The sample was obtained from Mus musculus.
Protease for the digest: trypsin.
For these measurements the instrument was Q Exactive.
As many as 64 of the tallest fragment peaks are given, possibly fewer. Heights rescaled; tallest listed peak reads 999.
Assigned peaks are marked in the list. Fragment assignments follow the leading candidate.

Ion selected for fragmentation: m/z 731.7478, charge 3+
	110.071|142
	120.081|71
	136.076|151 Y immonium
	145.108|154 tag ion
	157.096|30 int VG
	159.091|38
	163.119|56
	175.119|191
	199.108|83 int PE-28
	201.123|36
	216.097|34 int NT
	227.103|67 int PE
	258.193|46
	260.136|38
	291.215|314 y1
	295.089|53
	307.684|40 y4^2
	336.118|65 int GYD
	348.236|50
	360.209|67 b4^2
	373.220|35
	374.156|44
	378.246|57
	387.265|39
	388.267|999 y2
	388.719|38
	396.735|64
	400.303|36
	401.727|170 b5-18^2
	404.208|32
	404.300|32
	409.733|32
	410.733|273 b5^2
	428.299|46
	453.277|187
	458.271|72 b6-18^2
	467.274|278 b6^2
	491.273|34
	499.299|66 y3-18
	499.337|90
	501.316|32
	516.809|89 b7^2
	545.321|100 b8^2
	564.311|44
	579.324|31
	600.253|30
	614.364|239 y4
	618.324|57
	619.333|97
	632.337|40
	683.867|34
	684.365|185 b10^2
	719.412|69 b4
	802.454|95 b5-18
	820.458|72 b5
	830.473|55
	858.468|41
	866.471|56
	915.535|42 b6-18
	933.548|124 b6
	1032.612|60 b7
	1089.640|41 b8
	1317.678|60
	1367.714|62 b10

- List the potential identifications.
  (itraq4)-K(itraq4)GMNTLVGYDLVPEPK(itraq4) - almost certain, 99%

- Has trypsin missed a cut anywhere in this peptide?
  1 left uncut: after K1.

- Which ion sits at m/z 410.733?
  m/z 410.733 is identified as b5^2, representing the first 5 residues (KGMNT), charge 2+.